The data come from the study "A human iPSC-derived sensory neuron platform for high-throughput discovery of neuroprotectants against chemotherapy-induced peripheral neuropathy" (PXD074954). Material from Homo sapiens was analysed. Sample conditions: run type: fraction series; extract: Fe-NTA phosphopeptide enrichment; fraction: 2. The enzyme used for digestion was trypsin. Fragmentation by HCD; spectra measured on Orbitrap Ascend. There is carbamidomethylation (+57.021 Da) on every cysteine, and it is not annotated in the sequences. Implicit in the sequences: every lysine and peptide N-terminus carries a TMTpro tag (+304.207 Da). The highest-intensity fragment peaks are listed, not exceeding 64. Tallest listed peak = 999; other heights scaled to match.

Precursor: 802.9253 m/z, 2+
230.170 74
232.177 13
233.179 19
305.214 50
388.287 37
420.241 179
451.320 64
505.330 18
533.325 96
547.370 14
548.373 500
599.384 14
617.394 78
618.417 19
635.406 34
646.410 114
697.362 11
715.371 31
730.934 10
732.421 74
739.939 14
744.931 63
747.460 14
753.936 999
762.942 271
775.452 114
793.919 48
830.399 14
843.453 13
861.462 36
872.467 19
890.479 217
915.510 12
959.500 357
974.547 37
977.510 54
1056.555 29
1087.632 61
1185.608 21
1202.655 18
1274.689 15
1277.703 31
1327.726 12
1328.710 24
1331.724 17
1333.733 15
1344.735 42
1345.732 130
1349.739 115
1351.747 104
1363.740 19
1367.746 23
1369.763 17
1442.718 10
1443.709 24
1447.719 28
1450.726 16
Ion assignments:
- 451.320: y1
- 548.373: y2
- 715.371: y3
- 830.399: y4
- 1185.608: y7
- 420.241: b1
- 533.325: b2
- 646.410: b3
- 775.452: b4
- 890.479: b5
- 617.394: y3-H3PO4
- 697.362: y3-H2O
- 732.421: y4-H3PO4
- 861.462: y5-H3PO4
- 974.547: y6-H3PO4
- 1087.632: y7-H3PO4
- 872.467: b5-H2O
- 959.500: b6-H3PO4
- 1056.555: b7-H3PO4
- 505.330: a2
- 618.417: a3
- 747.460: a4
- 753.936: precursor-H3PO4++
- 793.919: precursor-H2O++
- 305.214: whole tag
Candidates, best first:
* DLLEDS[+79.9663]PK (prob. 99%)
PTMs: phosphorylation on S6; Bonds covered: 7 of 7; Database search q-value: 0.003; Termini: one end was not made by the enzyme